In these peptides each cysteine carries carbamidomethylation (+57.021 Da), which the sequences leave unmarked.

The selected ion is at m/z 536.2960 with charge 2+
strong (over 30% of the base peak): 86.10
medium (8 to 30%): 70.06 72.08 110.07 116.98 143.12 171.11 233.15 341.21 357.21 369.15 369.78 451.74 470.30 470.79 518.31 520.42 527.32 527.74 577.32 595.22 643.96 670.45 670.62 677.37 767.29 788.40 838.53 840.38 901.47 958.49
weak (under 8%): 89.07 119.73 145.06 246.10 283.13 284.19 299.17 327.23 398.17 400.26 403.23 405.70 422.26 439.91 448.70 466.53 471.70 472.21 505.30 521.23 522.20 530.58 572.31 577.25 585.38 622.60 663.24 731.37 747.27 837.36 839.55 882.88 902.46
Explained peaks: {"imm(P)": 70.06, "imm(L/I)": 86.10, "imm(H)": 110.07, "a2": 143.12, "b2": 171.11, "y2": 283.13, "b3": 284.19, "b4": 341.21, "y4": 521.23, "y6": 731.37, "y7": 788.40, "y8": 901.47, "y9": 958.49}
Assignment: LGLGPLHTTY
P(correct): 99%
PTMs: none
Monoisotopic mass: 1070.5760 Da
Error: +1.3 ppm
Explained intensity: 35%
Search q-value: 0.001
Protein: Nitrous-oxide reductase (nosZ, I3R9L6)
Protein positions: 409-418
Neutral mass: 1070.577 Da

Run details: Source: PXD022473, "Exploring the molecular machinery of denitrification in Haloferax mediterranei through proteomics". The biological source of the sample is Haloferax mediterranei ATCC 33500. Recorded for this sample: strain: R-4 (ATCC 33500); material: membrane fraction (detergent micelles); genotype: wild type; treatment: anaerobic with 50 mM nitrate (denitrifying); time: 6 days anaerobic incubation; medium: 20% salt water with 0.5% yeast extract; extract: Triton X-100 solubilised membrane proteins; method: reversed-phase peptide LC, positive ESI QTOF, Auto MS/MS. Proteolytic enzyme: trypsin. How were the ions fragmented? By CID.